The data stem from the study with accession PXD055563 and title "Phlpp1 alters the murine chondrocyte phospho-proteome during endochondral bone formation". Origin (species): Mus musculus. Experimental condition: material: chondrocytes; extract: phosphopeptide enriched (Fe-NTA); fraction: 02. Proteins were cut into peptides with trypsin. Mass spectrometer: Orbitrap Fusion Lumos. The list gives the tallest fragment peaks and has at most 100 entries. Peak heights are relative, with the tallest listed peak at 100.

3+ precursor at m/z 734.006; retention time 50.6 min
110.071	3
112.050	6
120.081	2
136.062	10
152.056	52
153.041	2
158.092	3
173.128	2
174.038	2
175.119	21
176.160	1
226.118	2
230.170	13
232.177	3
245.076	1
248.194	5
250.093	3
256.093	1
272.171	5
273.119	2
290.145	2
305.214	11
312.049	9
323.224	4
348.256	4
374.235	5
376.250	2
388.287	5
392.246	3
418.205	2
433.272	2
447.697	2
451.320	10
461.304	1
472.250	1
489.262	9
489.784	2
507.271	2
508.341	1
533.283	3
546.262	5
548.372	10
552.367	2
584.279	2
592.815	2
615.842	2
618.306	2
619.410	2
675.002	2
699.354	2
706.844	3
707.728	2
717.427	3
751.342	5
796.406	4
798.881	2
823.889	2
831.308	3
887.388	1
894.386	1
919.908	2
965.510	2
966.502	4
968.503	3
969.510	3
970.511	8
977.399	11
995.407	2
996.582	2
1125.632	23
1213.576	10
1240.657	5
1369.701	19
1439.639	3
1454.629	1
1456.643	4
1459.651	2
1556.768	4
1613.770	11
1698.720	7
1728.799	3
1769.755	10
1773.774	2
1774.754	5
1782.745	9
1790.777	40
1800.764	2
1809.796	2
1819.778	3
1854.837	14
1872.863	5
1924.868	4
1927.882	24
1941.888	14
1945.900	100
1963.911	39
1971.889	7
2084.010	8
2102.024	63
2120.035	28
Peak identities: y1 +R at 175.119; y2 +D at 290.145; y3 +Q at 418.205; y4 +Q at 546.262; y5²⁺ +K[+304.2071] at 489.784; y6 +F at 1125.632; y7 +D at 1240.657; y8 +E at 1369.701; y10 +ED at 1613.770; y11 +D at 1728.799; b4 at 831.308; y1-NH3 at 158.092; y2-NH3 at 273.119; y10-NH3²⁺ at 798.881; b2-H3PO4 at 489.262; b3-H3PO4 at 618.306; b6-H3PO4 at 977.399; b8-H3PO4 at 1556.768; immonium F at 120.081; intact tag at 305.214
Peptide: [+304.2071]-S[+79.9663]DEDEDFK[+304.2071]QQDR
Estimated confidence: 99%
Calculated monoisotopic mass: 2198.9978 Da | Matched intensity: 18% | Bonds covered: 10 of 11 | Precursor neutral mass: 2198.996 Da | Cleavage: one end was not made by the enzyme | Order not fixed by the main ion series: E3-D4